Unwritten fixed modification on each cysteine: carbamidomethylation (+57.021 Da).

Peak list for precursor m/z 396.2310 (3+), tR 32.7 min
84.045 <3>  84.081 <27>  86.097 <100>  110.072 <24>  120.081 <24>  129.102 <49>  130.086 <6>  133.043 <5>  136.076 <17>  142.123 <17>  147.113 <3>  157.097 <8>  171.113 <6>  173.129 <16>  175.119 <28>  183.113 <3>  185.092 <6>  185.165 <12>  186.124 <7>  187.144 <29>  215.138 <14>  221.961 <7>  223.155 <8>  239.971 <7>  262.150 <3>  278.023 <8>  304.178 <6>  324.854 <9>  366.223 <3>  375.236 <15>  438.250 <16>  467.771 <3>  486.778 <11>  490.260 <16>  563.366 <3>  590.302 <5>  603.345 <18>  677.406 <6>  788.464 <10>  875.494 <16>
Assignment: ITPSGKIDLSR
How sure: high, 99%
Also possible: none
Modifications: none
Chemical formula: C51H91N15O17
Monoisotopic mass: 1185.6717 Da
Mass error: -0.5 ppm
Matched intensity: 59%
From protein: Uncharacterized protein (DPMN_118122, A0A9D4JN80)
Location: 2477-2487
Taxon: Dreissena polymorpha
Stretches of unproven order: I1-T2
Fragment assignments:
imm K-17 84.081
imm L/I 86.097
internal PS-28 157.097
y1 175.119
internal PS 185.092
internal GK 186.124
a2 187.144
b2 215.138
y2 262.150
y9(3+) 324.854
y6(2+) 366.223
y3 375.236
y8(2+) 438.250
y9(2+) 486.778
y4 490.260
y5 603.345
y7 788.464
y8 875.494

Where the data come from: Sampled organism(s): Dreissena polymorpha. Protein digestion was performed with trypsin. Note that the instrument was Q Exactive HF.